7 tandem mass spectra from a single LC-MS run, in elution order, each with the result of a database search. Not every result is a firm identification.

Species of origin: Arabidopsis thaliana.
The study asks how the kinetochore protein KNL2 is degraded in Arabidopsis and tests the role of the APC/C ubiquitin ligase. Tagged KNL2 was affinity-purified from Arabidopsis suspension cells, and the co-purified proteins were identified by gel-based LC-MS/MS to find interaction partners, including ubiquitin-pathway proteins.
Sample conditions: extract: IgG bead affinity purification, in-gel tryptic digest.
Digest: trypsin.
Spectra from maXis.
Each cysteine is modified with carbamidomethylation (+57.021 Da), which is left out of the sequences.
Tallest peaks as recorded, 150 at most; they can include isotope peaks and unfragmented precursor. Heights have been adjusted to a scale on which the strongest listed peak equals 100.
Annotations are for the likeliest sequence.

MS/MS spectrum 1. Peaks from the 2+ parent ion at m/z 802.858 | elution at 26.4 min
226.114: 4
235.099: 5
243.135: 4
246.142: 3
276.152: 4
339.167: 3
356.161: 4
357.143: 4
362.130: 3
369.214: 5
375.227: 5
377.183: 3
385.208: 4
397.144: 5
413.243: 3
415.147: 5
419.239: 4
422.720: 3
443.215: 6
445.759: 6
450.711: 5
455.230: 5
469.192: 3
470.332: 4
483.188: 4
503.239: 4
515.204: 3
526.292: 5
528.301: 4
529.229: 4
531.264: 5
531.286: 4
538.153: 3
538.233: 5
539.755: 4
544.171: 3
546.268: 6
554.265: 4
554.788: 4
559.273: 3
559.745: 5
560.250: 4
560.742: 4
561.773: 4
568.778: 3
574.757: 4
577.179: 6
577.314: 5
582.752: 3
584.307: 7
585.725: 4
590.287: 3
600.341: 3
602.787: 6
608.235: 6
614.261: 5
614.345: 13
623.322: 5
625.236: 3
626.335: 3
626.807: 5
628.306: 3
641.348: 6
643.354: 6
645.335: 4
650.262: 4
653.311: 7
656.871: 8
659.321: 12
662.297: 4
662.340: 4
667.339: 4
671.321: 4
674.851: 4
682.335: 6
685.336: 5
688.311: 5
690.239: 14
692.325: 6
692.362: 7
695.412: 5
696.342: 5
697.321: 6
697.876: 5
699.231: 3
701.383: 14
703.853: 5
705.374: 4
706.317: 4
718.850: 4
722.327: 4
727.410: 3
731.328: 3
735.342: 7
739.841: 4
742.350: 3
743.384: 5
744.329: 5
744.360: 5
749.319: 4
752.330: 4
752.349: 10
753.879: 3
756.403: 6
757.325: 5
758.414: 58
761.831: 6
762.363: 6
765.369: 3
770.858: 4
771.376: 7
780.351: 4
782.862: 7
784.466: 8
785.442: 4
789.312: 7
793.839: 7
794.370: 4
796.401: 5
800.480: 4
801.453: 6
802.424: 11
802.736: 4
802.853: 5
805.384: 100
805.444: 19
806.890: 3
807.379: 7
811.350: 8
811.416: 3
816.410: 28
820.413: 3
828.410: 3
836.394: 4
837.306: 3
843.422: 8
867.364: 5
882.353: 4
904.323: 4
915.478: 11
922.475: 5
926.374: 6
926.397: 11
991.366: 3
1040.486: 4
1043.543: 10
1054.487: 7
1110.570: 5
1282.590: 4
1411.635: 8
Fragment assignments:
m/z 276.152: y2
m/z 375.227: y3
m/z 415.147: b4
m/z 544.171: b5-H2O
m/z 614.345: y6
m/z 688.311: y13-NH3²⁺
m/z 690.239: b6
m/z 701.383: y7
m/z 770.858: parent-CH4SO²⁺
m/z 789.312: b7
m/z 816.410: y8
m/z 904.323: b8
m/z 915.478: y9
m/z 991.366: b9
m/z 1043.543: y10
Peptide candidates:
- [Delta:H(2)C(2)]-EGDSM[Oxidation]QVDSPAAVEK 75%

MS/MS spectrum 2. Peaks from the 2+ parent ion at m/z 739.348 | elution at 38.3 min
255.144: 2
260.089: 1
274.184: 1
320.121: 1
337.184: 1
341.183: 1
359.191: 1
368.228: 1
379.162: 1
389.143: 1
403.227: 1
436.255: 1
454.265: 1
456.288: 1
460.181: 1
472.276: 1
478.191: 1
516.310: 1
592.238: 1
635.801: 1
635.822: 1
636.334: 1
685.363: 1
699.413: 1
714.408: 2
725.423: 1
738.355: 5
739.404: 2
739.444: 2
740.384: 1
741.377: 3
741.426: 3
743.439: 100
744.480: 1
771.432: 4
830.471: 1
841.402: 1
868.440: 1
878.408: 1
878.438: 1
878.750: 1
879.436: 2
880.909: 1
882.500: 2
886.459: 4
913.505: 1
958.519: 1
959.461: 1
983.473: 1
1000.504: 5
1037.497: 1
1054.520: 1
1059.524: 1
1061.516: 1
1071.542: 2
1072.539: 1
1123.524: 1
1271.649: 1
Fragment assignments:
m/z 260.089: b3
m/z 274.184: y2
m/z 389.143: b4-H2O
m/z 403.227: y3
m/z 460.181: b5-H2O
m/z 478.191: b5
m/z 516.310: y4
m/z 592.238: b6
m/z 714.408: y6
m/z 771.432: y7
m/z 868.440: y8-H2O
m/z 886.459: y8
m/z 983.473: y9-NH3
m/z 1000.504: y9
m/z 1054.520: y10-NH3
m/z 1071.542: y10
m/z 1072.539: y10+i
Peptide candidates:
- SGDFANN[Deamidated]GPTLEVR 90%
Theoretical neutral mass: 1476.6845 Da | Explained intensity: 15% | Backbone bonds with an ion: 9 of 13 | Stretches of unproven order: S1-D3, P9-T10, V13-R14

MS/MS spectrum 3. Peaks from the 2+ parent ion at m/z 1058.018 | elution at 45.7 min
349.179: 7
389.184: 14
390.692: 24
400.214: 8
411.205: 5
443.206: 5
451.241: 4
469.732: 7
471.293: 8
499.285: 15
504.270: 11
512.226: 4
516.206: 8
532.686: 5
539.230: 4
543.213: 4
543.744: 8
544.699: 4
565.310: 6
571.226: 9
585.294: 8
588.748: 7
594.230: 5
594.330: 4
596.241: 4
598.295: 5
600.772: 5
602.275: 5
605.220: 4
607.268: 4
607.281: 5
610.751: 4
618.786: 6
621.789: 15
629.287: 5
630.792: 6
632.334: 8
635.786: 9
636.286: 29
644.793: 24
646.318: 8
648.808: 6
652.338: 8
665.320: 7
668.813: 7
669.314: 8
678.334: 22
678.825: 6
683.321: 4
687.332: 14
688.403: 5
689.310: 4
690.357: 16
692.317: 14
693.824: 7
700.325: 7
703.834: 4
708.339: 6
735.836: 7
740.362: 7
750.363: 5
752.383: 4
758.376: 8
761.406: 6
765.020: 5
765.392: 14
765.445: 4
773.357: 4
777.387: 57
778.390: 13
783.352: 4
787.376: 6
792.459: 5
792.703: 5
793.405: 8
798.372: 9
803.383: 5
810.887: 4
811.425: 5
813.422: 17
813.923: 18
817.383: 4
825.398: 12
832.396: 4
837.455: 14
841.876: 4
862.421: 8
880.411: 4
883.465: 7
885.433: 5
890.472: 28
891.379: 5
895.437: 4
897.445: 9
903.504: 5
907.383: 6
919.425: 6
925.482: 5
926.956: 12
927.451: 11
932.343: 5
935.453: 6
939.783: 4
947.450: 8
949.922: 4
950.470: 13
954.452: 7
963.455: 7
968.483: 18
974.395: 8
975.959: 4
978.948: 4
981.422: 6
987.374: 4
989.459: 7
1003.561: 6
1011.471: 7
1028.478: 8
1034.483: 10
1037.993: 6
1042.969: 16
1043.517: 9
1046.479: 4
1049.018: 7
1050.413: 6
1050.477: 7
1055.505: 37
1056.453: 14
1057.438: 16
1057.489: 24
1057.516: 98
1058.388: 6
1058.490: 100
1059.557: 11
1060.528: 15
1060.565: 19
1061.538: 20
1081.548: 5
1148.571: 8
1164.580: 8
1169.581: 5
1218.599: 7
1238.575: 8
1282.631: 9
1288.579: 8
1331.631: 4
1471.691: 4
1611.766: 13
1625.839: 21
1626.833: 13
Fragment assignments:
m/z 565.310: y4
m/z 652.338: y5
m/z 880.411: y8-NH3
m/z 897.445: y8
m/z 926.956: y17²⁺
m/z 927.451: y17²⁺+i
m/z 947.450: b8
m/z 950.470: y9-H2O
m/z 968.483: y9
m/z 1043.517: b9-NH3
m/z 1049.018: parent-H2O²⁺
m/z 1055.505: y10
m/z 1060.528: b9
m/z 1218.599: b11
m/z 1611.766: y15
Peptide candidates:
- YVQLGQEEISASGTSYLNR 90%
Theoretical neutral mass: 2114.0280 Da | Explained intensity: 12% | Backbone bonds with an ion: 8 of 18 | Stretches of unproven order: Y1-V2, Q3-L4, G5-E8, S12-T14, Y16-R19

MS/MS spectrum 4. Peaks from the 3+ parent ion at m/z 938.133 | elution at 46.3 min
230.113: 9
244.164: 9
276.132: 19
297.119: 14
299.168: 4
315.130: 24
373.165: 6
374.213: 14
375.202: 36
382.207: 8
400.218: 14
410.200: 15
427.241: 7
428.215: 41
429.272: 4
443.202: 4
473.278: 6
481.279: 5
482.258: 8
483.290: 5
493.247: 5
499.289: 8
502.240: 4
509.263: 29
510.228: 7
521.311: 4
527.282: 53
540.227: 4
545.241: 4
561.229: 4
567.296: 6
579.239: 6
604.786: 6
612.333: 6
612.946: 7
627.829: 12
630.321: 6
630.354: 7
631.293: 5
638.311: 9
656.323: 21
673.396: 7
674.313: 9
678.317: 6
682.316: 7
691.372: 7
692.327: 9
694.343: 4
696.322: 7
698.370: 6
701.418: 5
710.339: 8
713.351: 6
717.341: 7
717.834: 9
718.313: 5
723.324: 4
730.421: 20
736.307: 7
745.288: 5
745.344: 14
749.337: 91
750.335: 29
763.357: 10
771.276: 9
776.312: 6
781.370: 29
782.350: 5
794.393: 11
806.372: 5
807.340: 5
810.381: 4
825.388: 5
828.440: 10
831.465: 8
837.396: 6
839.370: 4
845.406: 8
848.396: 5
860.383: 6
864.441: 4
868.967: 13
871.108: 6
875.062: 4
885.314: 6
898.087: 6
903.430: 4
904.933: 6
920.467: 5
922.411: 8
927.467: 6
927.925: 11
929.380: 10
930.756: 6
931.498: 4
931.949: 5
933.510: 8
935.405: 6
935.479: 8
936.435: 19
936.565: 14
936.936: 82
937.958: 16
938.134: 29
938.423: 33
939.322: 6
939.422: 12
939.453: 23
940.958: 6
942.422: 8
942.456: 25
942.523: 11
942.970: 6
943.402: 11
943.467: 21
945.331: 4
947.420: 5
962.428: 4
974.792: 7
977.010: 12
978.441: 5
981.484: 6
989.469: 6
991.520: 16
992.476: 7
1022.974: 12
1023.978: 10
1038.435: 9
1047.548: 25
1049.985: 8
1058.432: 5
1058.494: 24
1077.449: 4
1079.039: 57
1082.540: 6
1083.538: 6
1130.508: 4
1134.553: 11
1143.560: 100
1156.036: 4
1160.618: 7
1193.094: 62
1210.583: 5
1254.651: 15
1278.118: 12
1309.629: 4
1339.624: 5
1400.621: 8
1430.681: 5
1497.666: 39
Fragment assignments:
m/z 244.164: y2
m/z 297.119: b3-H2O
m/z 299.168: ANL internal
m/z 315.130: b3
m/z 400.218: a4
m/z 410.200: b4-H2O
m/z 428.215: b4
m/z 483.290: PSGLK internal
m/z 499.289: a5
m/z 509.263: b5-H2O
m/z 527.282: b5
m/z 627.829: y12²⁺
m/z 638.311: b6-H2O
m/z 656.323: b6
m/z 696.322: b7-NH3
m/z 713.351: b7
m/z 828.440: y8
m/z 860.383: b8
m/z 868.967: y17²⁺
m/z 927.925: b18-NH3²⁺
m/z 933.510: y18²⁺
m/z 936.435: b18²⁺
m/z 938.134: parent³⁺
m/z 947.420: b9
m/z 977.010: y19²⁺
m/z 1058.432: b10-H2O
m/z 1079.039: y21²⁺
m/z 1134.553: b22²⁺
m/z 1143.560: y22²⁺
m/z 1193.094: y23²⁺
m/z 1254.651: y12
Peptide candidates:
- EANLVEGM[Oxidation]SEPSGLKPTDLPSVDSVPK 99%
Theoretical neutral mass: 2811.3848 Da | Explained intensity: 34% | Backbone bonds with an ion: 13 of 26 | Stretches of unproven order: E1-N3, P11-K15, P16-D18, P20-V22, D23-V25, P26-K27

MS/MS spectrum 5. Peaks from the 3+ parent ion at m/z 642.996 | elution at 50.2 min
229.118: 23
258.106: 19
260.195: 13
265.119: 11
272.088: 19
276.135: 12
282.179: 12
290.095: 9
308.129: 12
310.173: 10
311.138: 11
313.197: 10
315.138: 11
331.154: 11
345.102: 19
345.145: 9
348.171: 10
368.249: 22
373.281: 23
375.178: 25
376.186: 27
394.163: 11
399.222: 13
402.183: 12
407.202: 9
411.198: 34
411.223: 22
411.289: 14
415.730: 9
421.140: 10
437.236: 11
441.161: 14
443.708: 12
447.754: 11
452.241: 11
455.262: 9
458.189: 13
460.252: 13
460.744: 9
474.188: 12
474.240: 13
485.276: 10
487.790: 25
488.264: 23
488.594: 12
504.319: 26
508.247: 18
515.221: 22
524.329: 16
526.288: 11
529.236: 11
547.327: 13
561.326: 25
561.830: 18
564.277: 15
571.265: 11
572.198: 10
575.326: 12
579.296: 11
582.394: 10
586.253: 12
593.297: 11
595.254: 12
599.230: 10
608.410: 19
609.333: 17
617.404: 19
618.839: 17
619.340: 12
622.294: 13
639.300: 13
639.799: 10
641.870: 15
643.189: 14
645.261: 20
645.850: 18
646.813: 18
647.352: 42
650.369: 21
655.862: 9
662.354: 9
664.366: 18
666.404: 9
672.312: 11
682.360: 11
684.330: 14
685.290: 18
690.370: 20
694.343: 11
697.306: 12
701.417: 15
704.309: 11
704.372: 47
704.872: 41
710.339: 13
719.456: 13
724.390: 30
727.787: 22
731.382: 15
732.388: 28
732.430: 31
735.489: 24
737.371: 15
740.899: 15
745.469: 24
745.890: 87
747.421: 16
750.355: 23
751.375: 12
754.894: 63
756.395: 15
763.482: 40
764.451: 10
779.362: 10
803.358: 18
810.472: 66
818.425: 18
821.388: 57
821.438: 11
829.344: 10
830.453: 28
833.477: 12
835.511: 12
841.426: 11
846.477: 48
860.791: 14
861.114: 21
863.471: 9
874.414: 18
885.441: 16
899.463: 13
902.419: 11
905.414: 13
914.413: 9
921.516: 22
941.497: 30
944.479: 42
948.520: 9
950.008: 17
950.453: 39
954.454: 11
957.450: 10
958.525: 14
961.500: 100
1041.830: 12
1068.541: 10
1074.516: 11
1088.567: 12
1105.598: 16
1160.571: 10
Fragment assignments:
m/z 260.195: y2
m/z 373.281: y3
m/z 411.198: b7²⁺
m/z 415.730: y7²⁺
m/z 508.247: b4
m/z 622.294: b5
m/z 701.417: y6
m/z 704.309: b12-NH3²⁺
m/z 750.355: b6
m/z 821.388: b7
m/z 821.438: y14-H2O²⁺
m/z 830.453: y7
m/z 941.497: y8-NH3
m/z 950.453: b8-H2O
m/z 958.525: y8
m/z 1088.567: y9-NH3
m/z 1105.598: y9
Peptide candidates:
- HEQLNQAFQEAQEILK with an M+1 precursor 99%
Theoretical neutral mass: 1924.9643 Da | Explained intensity: 13% | Backbone bonds with an ion: 9 of 15 | Stretches of unproven order: H1-L4, A11-E13, L15-K16

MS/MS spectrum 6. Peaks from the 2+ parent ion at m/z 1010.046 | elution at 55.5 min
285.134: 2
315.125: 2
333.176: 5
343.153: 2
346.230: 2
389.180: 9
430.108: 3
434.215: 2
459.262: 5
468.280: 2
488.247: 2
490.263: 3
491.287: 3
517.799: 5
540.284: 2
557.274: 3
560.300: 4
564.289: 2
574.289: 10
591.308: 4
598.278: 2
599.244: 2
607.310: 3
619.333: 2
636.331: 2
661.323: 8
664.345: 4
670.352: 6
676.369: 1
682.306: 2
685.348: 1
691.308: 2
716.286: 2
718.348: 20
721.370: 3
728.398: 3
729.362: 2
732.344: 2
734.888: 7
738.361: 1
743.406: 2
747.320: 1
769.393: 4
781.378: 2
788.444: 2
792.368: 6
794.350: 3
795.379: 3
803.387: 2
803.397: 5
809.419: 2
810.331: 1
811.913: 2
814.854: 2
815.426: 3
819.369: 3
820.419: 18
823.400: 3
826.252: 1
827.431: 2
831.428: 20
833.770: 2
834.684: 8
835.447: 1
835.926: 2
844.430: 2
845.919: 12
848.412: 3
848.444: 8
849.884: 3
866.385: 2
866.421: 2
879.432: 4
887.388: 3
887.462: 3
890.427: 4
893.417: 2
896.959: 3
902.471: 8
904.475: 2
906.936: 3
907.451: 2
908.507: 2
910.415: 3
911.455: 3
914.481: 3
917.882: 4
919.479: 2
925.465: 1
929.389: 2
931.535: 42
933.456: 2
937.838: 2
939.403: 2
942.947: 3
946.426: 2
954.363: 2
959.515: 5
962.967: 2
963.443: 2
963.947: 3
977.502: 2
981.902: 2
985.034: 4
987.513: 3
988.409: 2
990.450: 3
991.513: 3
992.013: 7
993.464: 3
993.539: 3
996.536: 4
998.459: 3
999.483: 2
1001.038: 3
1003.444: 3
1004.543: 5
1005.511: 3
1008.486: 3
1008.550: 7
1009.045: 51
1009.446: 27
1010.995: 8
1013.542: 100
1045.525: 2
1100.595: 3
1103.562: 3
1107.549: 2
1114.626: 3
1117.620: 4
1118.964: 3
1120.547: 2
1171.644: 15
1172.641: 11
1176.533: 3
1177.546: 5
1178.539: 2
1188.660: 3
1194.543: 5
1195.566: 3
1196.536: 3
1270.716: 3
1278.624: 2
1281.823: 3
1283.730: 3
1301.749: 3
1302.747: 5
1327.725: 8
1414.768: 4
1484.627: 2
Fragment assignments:
m/z 459.262: y4
m/z 491.287: b4
m/z 557.274: y5-NH3
m/z 574.289: y5
m/z 661.323: y6
m/z 718.348: y7
m/z 732.344: b7-NH3
m/z 815.426: y17²⁺
m/z 831.428: y8
m/z 848.444: b8
m/z 887.462: b9-H2O
m/z 896.959: y18²⁺
m/z 902.471: y9
m/z 987.513: b10-NH3
m/z 1001.038: parent-H2O²⁺
m/z 1004.543: b10
m/z 1100.595: b11-NH3
m/z 1114.626: y11
m/z 1117.620: b11
m/z 1171.644: y12
m/z 1172.641: y12+i
m/z 1188.660: b12
m/z 1270.716: y13
m/z 1283.730: b13-H2O
m/z 1301.749: b13
m/z 1327.725: y14
m/z 1414.768: y15
Peptide candidates:
- LLYTNSGVGVLALGSN[Deamidated]GVQR 98%
Theoretical neutral mass: 2018.0797 Da | Explained intensity: 22% | Backbone bonds with an ion: 15 of 19 | Stretches of unproven order: G17-R20

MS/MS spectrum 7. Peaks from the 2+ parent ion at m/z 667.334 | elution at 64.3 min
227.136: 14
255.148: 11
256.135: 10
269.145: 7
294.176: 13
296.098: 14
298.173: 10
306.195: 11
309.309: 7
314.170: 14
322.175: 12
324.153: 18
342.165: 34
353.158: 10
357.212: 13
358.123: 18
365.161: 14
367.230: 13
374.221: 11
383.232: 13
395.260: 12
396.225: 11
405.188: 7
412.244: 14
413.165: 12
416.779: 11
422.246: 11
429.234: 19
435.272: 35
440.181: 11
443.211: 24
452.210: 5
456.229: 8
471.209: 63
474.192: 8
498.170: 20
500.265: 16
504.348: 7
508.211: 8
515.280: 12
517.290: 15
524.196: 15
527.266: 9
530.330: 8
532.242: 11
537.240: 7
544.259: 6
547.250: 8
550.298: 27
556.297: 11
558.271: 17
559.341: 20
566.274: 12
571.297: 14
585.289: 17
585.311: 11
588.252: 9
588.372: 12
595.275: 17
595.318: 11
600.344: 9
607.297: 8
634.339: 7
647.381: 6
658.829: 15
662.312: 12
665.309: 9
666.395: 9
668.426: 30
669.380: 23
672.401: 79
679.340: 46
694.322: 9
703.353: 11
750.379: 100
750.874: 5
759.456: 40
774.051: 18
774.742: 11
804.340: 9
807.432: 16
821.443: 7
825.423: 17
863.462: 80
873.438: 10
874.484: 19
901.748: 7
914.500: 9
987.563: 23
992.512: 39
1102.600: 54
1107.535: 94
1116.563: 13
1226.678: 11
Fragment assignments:
m/z 227.136: b2
m/z 314.170: a3
m/z 324.153: b3-H2O
m/z 342.165: b3
m/z 435.272: y3
m/z 443.211: a4
m/z 471.209: b4
m/z 550.298: y4
m/z 566.274: b5-H2O
m/z 658.829: parent-NH3²⁺
m/z 662.312: y5-NH3
m/z 679.340: y5
m/z 750.379: y6
m/z 863.462: y7
m/z 992.512: y8
m/z 1107.535: y9
Peptide candidates:
- [Delta:H(2)C(2)]-LSDELAEDLFR 85%
Theoretical neutral mass: 1332.6561 Da | Explained intensity: 37% | Backbone bonds with an ion: 7 of 10 | Stretches of unproven order: L1-S2, L9-R11